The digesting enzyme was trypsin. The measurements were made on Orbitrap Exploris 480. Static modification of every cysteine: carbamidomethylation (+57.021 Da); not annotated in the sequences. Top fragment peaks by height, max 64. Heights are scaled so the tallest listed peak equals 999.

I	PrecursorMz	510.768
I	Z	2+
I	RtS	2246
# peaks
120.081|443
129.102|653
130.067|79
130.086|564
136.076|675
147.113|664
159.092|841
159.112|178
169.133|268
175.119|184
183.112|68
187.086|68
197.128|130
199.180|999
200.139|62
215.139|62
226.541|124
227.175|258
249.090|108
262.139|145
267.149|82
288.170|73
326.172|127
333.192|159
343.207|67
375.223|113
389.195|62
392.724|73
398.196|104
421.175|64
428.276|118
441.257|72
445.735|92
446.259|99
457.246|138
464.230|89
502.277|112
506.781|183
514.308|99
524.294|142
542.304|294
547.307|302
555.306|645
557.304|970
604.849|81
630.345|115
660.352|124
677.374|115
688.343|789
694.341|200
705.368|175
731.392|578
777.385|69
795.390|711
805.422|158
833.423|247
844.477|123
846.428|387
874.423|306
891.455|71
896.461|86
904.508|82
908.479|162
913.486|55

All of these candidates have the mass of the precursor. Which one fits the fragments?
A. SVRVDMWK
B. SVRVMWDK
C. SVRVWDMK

It is A, SVRVDMWK. The b and y ion matches total 7 for A, 4 for B and 3 for C.

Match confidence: 95%
Peaks accounted for: [(129.102, "y1-H2O"), (130.086, "y1-NH3"), (147.113, "y1"), (159.092, "immonium W"), (159.112, "a2"), (333.192, "y2"), (343.207, "b3"), (464.230, "y3"), (557.304, "b5"), (660.352, "a6"), (688.343, "b6"), (846.428, "a7"), (874.423, "b7")]
Likely also present: LLTM[Oxidation]TALDK, 2+, precursor 511.28. Ions: b2 227.175, y2 262.139, y3 375.223, y4 446.259, y5 547.307, y6 694.341, y7 795.390, y8 908.479